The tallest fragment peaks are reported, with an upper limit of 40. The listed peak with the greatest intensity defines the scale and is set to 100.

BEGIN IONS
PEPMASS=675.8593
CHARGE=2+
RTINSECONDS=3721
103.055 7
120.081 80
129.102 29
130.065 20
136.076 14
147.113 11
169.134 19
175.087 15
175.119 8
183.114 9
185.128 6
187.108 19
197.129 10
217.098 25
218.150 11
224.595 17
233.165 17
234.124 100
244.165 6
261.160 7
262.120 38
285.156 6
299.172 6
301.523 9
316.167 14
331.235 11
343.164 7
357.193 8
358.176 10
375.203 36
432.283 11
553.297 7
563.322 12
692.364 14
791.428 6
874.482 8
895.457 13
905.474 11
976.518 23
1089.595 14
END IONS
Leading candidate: NFLANVEMTLAK (0.99)
Formula: C60H99N15O18S; Explained intensity: 69%; Bond coverage: 10 of 11; Residues the ladder does not order: N1-F2
Peak annotations:
147.113 → y1
218.150 → y2
331.235 → y3
432.283 → y4
563.322 → y5
692.364 → y6
791.428 → y7
905.474 → y8
976.518 → y9
1089.595 → y10
262.120 → b2
375.203 → b3
129.102 → y1-18
357.193 → b3-18
358.176 → b3-17
234.124 → a2
185.128 → internal LA
233.165 → internal FL-28
261.160 → internal FL
285.156 → internal ANV
299.172 → internal LAN
343.164 → internal NVE
120.081 → imm F

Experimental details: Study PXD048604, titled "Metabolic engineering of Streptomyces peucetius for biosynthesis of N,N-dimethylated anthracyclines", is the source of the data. The sample material stems from Streptomyces peucetius subsp. caesius. Digestion: trypsin. Acquired on Q Exactive HF with HCD.